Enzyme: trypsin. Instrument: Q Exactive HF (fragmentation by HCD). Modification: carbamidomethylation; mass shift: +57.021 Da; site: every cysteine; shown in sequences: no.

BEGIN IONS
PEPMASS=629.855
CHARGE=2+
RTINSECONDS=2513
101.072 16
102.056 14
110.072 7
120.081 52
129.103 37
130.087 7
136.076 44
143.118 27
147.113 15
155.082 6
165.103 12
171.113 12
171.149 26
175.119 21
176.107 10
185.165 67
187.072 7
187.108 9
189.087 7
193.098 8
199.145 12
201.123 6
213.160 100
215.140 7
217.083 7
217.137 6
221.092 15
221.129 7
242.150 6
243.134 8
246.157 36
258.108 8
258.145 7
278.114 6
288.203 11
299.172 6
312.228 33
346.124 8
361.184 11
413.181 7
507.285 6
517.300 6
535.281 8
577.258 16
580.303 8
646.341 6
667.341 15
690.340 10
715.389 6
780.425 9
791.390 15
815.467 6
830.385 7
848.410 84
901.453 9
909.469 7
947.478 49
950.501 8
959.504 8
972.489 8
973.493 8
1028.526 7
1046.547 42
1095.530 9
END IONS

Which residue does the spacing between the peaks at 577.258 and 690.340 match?
With a residue mass of 113.084, leucine or isoleucine (L/I) matches the gap of 113.082.

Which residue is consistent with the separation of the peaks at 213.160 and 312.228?
Subtraction gives 99.068, which matches the residue mass of valine (V) (99.068).

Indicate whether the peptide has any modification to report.
No modifications to list.

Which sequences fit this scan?
* IVVVGTITDDAR, near certain

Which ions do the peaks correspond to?
VV-CO internal (171.149), y1 (175.119), a2 (185.165), DA internal (187.072), TD-CO internal (189.087), VV internal (199.145), b2 (213.160), TI internal (215.140), TD internal (217.083), y2 (246.157), VGT internal (258.145), b3 (312.228), y3 (361.184), y5 (577.258), y6 (690.340), y7 (791.390), y8 (848.410), y9 (947.478), y10 (1046.547)

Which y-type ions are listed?
y1, y2, y3, y5, y6, y7, y8, y9 and y10.